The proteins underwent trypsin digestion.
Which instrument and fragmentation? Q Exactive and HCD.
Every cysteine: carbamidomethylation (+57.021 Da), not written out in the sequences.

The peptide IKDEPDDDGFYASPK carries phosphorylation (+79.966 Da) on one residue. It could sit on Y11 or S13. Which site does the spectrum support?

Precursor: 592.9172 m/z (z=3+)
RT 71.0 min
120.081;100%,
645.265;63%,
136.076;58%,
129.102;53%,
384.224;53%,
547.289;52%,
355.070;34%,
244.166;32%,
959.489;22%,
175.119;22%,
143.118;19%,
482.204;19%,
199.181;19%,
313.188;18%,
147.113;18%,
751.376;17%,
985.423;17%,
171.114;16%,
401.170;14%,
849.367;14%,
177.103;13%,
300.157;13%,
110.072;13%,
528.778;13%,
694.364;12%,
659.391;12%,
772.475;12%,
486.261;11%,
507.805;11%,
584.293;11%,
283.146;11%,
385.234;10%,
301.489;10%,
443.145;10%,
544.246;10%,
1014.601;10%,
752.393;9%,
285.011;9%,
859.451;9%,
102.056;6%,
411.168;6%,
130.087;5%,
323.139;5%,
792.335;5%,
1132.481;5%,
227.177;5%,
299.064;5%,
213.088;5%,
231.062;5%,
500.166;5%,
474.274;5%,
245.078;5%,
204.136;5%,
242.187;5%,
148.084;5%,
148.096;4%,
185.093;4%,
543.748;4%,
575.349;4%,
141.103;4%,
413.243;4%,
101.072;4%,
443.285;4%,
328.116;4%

S13 is the site: IKDEPDDDGFYAS[+79.9663]PK. The assignment to S13 agrees with y3+ at 411.168 and y4+ at 482.204, while the assignment to Y11 does not.

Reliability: secure
Peak annotations:
- 120.081: Imm-F
- 645.265: y5+
- 136.076: Imm-Y
- 129.102: y1-H2O+
- 384.224: y4-H3PO4+
- 547.289: y5-H3PO4+
- 244.166: y2+
- 482.204: y4+
- 313.188: y3-H3PO4+
- 147.113: y1+
- 751.376: y7-H3PO4+
- 985.423: b9+
- 849.367: y7+
- 694.364: y6-H3PO4+
- 486.261: b4+
- 443.145: int(PDDD)
- 102.056: Imm-E
- 411.168: y3+
- 130.087: y1-NH3+
- 323.139: y5++
- 792.335: y6+
- 1132.481: b10+
- 213.088: int(PD)
- 231.062: int(DD)
- 500.166: int(PDDDG)
- 245.078: int(DE)
- 242.187: b2+
- 185.093: int(PD-CO)
- 328.116: int(PDD)